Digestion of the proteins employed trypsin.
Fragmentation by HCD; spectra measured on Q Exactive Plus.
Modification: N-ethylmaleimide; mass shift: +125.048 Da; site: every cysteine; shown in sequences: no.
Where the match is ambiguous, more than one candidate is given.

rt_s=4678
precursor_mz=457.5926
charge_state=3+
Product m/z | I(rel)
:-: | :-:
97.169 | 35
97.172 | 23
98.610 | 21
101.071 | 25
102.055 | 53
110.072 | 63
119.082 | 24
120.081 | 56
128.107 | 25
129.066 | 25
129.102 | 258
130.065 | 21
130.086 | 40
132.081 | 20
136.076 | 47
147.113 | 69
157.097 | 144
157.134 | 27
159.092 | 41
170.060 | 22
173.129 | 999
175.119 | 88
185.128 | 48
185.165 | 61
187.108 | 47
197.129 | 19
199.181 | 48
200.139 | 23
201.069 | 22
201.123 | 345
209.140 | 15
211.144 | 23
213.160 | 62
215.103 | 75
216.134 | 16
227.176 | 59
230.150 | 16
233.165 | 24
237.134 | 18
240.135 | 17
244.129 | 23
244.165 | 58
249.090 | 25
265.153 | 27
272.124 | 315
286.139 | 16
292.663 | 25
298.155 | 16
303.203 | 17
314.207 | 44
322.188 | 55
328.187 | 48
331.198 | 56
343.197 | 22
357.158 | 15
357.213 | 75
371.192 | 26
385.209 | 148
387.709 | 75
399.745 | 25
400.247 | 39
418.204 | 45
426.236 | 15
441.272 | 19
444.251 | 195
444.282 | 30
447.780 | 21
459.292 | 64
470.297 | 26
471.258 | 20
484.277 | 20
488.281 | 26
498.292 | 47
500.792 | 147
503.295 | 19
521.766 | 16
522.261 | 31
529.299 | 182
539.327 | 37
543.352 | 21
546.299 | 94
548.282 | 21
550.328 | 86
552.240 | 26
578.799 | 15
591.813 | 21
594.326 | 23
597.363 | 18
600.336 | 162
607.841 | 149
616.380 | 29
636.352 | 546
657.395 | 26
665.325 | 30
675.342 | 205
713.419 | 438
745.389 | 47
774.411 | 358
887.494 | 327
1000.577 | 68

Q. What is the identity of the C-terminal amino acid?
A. Arginine [R].

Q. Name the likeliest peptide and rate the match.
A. VGDVIIVEKNER
Probability correct: 99%
Competing matches: none found

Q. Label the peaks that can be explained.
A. {"636.352": "y(11)^2+", "774.411": "y(6)", "887.494": "y(7)", "272.124": "b(3)", "129.102": "a(2)", "675.342": "y(5)", "444.251": "y(7)^2+", "607.841": "y(10)^2+", "385.209": "int GDVI", "500.792": "y(8)^2+", "157.097": "b(2)", "546.299": "y(4)", "175.119": "y(1)", "550.328": "y(9)^2+", "357.213": "int VEK", "387.709": "y(6)^2+", "215.103": "int DV", "1000.577": "y(8)", "213.160": "int VI", "185.165": "int VI-28", "227.176": "int II", "102.055": "imm E", "199.181": "int II-28", "328.187": "int DVI", "187.108": "int DV-28", "418.204": "y(3)", "470.297": "int IVEK", "371.192": "b(4)", "244.129": "a(3)", "343.197": "a(4)", "484.277": "b(5)", "471.258": "int VEKN", "441.272": "int DVII", "597.363": "b(6)"}

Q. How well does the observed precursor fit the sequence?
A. We calculate m/z 457.5928, so the error is -0.4 ppm.

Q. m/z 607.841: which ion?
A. Assignment for m/z 607.841: y(10)^2+, i.e. the last 10 residues (DVIIVEKNER), charge 2+.

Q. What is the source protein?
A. Phospholipid-transporting ATPase (CG6263, Q9VK06), residues 335 to 346 (not unique: other genes encoding it, 4).